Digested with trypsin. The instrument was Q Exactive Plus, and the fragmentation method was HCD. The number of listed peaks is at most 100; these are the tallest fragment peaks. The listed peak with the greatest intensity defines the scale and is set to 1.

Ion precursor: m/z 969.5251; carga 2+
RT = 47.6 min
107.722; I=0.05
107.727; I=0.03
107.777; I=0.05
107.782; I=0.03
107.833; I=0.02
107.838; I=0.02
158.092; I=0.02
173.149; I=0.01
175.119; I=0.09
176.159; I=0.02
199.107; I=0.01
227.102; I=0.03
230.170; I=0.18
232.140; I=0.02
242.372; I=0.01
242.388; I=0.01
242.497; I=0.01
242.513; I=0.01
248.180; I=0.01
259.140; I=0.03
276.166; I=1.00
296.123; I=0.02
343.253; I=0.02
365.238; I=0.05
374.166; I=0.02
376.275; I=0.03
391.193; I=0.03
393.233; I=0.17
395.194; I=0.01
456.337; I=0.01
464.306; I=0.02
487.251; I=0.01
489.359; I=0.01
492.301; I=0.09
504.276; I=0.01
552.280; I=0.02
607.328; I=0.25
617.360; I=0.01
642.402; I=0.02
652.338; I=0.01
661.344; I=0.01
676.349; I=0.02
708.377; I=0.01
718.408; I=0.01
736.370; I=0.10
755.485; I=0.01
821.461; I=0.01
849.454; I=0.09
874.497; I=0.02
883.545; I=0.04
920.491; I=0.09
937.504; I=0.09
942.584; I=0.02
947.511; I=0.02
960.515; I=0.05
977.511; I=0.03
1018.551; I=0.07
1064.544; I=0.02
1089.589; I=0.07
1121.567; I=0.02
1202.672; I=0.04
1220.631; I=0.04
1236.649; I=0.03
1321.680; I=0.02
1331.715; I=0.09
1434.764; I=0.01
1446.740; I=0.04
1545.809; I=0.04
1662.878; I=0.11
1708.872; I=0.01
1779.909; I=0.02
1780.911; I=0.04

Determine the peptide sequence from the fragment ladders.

The neutral mass is 1937.036 Da for the 2+ precursor at m/z 969.5251.

Reading from the C-terminal end, the y series starts at water plus a proton (19.018):
y1 175.119: +156.101 = R
y2 276.166: +101.047 = T
y3 391.193: +115.027 = D
y4 504.276: +113.083 = L/I
y5 617.360: +113.084 = L/I
y6 718.408: +101.048 = T
y(n) 874.497: +156.089 = perhaps R, or G + V (order unknown)
y(n) 1018.551: +144.054 = perhaps G + S (order unknown)
y(n) 1089.589: +71.038 = A
y(n) 1202.672: +113.083 = L/I
y(n) 1331.715: +129.043 = E
y(n) 1446.740: +115.025 = D
y(n) 1545.809: +99.069 = V
From the end of the y ladder to the whole peptide (MH+): 392.23 = Y with the terminal +229.16

With a proton (1.007) as the starting point, the b ladder from the N-terminus reads:
b1 393.233: +392.226 = Y with the terminal +229.16
b2 492.301: +99.068 = V
b3 607.328: +115.027 = D
b4 736.370: +129.042 = E
b5 849.454: +113.084 = L/I
b6 920.491: +71.037 = A
b7 977.511: +57.020 = G
b8 1064.544: +87.033 = S
b9 1121.567: +57.023 = G
b10 1220.631: +99.064 = V
b11 1321.680: +101.049 = T
b12 1434.764: +113.084 = L/I
b14 1662.878: +228.114 = perhaps D + L/I, or E + V (order unknown)
End of the b ladder to MH+ - H2O: 257.15 = perhaps R + T (order unknown)

Sequence matched: [TMT6plex]-YVDELAGSGVTLLDTR (theoretical mass 1937.031 Da). Telling L from I takes more than these masses.

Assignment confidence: 99%
Matched peaks: y1-NH3 = 158.092 | y1 = 175.119 | whole tag = 230.170 | y2-NH3 = 259.140 | y2 = 276.166 | a1 = 365.238 | y3-NH3 = 374.166 | y3 = 391.193 | b1 = 393.233 | a2 = 464.306 | y4-NH3 = 487.251 | b2 = 492.301 | y4 = 504.276 | b3 = 607.328 | y5 = 617.360 | a4 = 708.377 | y6 = 718.408 | b4 = 736.370 | a5 = 821.461 | b5 = 849.454 | y8 = 874.497 | b6 = 920.491 | p-H2O²⁺ = 960.515 | b7 = 977.511 | y10 = 1018.551 | b8 = 1064.544 | y11 = 1089.589 | b9 = 1121.567 | y12 = 1202.672 | b10 = 1220.631 | b11 = 1321.680 | y13 = 1331.715 | b12 = 1434.764 | y14 = 1446.740 | y15 = 1545.809 | b14 = 1662.878